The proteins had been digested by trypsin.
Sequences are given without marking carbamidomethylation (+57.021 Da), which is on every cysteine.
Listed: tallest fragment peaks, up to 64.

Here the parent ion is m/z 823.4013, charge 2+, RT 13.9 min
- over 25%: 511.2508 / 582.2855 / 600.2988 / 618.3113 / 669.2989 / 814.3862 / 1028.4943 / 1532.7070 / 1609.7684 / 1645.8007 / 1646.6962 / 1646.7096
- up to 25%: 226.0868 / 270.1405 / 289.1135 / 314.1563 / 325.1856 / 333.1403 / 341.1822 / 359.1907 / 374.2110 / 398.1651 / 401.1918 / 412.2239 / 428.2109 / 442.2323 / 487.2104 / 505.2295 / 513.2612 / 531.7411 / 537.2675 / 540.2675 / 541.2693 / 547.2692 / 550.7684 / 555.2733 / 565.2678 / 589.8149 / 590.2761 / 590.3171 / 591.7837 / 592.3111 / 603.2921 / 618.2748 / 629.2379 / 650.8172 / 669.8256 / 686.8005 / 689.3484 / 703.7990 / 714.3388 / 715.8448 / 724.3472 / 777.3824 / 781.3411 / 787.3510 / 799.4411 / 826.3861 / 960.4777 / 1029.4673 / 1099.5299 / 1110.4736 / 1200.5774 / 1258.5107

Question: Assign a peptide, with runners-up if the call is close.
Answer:
1. LSSASTAPYVEEYTK - 99%

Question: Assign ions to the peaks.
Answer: [(1645.8007, "precursor"), (1028.4943, "y8"), (600.2988, "b7-H2O"), (814.3862, "precursor-H2O 2+"), (618.3113, "b7"), (1532.7070, "y14"), (669.2989, "y5"), (547.2692, "b6"), (341.1822, "b4-H2O"), (1099.5299, "y9"), (1200.5774, "y10"), (428.2109, "b5-H2O"), (270.1405, "b3-H2O"), (541.2693, "y9-H2O 2+"), (781.3411, "PYVEEY internal"), (714.3388, "y13-H2O 2+"), (590.3171, "a7"), (591.7837, "y10-H2O 2+"), (359.1907, "b4"), (618.2748, "PYVEE internal"), (333.1403, "SSAS internal"), (540.2675, "y4")]

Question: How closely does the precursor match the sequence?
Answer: The theoretical m/z is 823.4014, which gives an error of -0.1 ppm.

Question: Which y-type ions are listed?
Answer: y4, y5, y8, y9, y10 and y14.